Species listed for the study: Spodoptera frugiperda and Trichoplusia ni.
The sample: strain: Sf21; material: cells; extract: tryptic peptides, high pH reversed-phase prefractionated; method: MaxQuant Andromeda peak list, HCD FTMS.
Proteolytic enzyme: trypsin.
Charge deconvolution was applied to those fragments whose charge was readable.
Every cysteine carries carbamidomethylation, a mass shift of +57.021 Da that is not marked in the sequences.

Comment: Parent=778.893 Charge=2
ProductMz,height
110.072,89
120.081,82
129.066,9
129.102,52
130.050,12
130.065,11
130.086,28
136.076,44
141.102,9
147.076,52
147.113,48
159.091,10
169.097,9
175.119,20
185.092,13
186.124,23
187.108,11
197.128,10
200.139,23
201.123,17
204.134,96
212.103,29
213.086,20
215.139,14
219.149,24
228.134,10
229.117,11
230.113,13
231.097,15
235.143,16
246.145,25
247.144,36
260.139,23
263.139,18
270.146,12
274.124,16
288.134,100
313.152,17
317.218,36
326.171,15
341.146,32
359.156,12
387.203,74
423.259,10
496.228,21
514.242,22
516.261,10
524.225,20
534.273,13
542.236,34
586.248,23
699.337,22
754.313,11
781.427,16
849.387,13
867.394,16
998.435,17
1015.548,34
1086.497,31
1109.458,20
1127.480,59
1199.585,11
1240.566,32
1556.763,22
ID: EAGFHPDIMEIIGK
Probability correct: 0.99
Mods: none
Elemental formula: C70H109N17O21S
Monoisotopic mass: 1555.7705 Da
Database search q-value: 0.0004
Protein match: Probable ATP-dependent RNA helicase DDX23 (LOC118262377, A0A2H1VT46)
Protein positions: 463-476
Peak identities: 110.07 [H immonium]; 120.08 [F immonium]; 129.10 [y1-H2O]; 130.09 [y1-NH3]; 147.11 [y1]; 186.12 [y2-H2O]; 187.11 [y2-NH3]; 204.13 [y2]; 230.11 [a3]; 317.22 [y3]; 326.17 [int(PDI)]; 514.24 [a5]; 524.23 [b5-H2O]; 542.24 [b5]; 699.34 [int(PDIMEI)]; 754.31 [b7]; 849.39 [b8-H2O]; 867.39 [b8]; 998.44 [b9]; 1015.55 [y9]; 1127.48 [b10]; 1240.57 [b11]